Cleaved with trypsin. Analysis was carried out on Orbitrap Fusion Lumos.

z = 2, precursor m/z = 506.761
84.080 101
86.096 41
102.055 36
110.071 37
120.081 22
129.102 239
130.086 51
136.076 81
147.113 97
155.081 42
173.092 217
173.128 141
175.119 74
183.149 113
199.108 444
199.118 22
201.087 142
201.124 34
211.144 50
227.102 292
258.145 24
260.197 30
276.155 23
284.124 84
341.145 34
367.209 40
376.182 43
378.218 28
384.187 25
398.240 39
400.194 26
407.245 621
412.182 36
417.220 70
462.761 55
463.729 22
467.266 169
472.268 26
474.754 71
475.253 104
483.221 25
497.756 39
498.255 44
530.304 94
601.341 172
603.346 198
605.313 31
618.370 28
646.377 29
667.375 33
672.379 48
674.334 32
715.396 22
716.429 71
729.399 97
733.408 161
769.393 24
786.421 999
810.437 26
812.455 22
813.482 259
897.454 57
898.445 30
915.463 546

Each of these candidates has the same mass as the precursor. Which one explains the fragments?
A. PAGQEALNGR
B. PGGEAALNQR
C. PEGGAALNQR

The answer is C. Matching the b and y ions to the spectrum gives 4 for A, 10 for B and 13 for C.

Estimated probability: 99%
Fragment matches: 86.096 imm L/I | 102.055 imm E | 175.119 y1 | 199.108 a2 | 227.102 b2 | 284.124 b3 | 341.145 b4 | 384.187 a5 | 400.194 y3-NH3 | 412.182 b5 | 417.220 y3 | 483.221 b6 | 497.756 precursor-H2O 2+ | 498.255 precursor-H2O 2+ iso1 | 530.304 y4 | 601.341 y5 | 672.379 y6 | 729.399 y7 | 769.393 y8-NH3 | 786.421 y8 | 897.454 y9-H2O | 915.463 y9